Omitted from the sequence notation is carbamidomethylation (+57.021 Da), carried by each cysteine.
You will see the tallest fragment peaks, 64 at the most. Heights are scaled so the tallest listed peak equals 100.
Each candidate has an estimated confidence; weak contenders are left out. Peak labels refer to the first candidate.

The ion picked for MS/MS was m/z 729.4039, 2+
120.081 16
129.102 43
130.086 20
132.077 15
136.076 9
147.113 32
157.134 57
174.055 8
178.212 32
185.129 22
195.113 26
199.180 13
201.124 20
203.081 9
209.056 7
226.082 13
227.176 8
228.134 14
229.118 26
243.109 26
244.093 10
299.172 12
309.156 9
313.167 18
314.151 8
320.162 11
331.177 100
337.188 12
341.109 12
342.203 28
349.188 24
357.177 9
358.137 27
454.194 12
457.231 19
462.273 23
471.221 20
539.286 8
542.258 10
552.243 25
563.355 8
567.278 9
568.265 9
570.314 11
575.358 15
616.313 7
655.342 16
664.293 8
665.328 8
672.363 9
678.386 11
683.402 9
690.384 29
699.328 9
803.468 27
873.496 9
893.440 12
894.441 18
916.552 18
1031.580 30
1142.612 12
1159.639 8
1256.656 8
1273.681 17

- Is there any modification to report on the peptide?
  Yes, the peptide bears oxidation on W11.

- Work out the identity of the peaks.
  - 147.113: y1 +K
- 349.188: y2 +W(+15.99)
- 462.273: y3 +I
- 575.358: y4 +L
- 690.384: y5 +D
- 803.468: y6 +I
- 916.552: y7 +L
- 1031.580: y8 +D
- 1159.639: y9 +Q
- 1273.681: y10 +N
- 185.129: b2 +AL
- 299.172: b3 +N
- 542.258: b5 +QD
- 655.342: b6 +L
- 129.102: y1-H2O
- 130.086: y1-NH3
- 331.177: y2-H2O
- 1142.612: y9-NH3
- 1256.656: y10-NH3
- 157.134: a2
- 342.203: int. DLI
- 357.177: int. QDL
- 358.137: int. NQD
- 457.231: int. DLID
- 471.221: int. LNQD

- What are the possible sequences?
  ALNQDLIDLIW(+15.99)K (very high)

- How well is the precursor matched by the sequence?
  m/z (calc) = 729.4036; error = +0.5 ppm.